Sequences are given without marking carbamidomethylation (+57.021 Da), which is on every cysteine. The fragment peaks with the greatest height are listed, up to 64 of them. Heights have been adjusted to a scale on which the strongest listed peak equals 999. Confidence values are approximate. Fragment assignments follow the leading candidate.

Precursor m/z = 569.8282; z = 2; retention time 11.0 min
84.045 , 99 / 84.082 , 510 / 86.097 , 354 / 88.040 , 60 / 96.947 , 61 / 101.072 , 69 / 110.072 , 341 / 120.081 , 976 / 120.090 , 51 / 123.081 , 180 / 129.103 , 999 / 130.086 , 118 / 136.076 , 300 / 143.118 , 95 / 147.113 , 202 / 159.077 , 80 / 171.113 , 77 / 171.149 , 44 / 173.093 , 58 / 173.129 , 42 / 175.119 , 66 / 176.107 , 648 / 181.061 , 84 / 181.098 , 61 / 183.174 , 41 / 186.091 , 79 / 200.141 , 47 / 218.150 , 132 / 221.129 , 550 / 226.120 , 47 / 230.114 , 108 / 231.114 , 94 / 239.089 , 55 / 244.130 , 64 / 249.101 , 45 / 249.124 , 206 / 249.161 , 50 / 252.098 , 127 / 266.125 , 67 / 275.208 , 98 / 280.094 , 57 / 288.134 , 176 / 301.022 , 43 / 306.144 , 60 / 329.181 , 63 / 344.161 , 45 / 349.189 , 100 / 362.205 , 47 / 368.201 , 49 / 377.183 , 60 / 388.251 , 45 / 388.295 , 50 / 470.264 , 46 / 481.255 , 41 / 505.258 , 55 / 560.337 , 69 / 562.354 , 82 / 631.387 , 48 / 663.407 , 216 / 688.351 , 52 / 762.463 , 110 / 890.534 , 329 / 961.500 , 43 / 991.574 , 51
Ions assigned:
mz,ion
84.082,imm K-NH3
86.097,imm L/I
120.081,imm F
129.103,y1-H2O
130.086,y1-NH3
143.118,int. AV-CO
147.113,y1
159.077,int. TG
171.113,int. AV
221.129,a2
230.114,int. TGA
231.114,b2-H2O
249.124,b2
275.208,y2
288.134,b3-H2O
306.144,b3
329.181,int. TGAV
349.189,a4
377.183,b4
388.295,y3
562.354,y5
663.407,y6
762.463,y7
890.534,y9
991.574,y10
Proposed sequence: FTGAVTSSLKK
Chance of being right: 0.99
Modified residues: none; Error: +2.2 ppm; Share of listed intensity explained: 62%; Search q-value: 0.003; Species: Nitrospira moscoviensis; Observed mass: 1137.642 Da; Termini: one end was not made by the enzyme; Order taken from the database: none

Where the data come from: Sample species: Nitrospira moscoviensis. The sample: strain: M-1; genome: NZ_CP011801.1; material: cells; medium: NOB mineral salts medium with nitrite; setting: membrane bioreactor, steady state; extract: membrane protein fraction (DDM solubilised). The peptides come from proteins digested with trypsin. Instrument for these spectra: Q Exactive.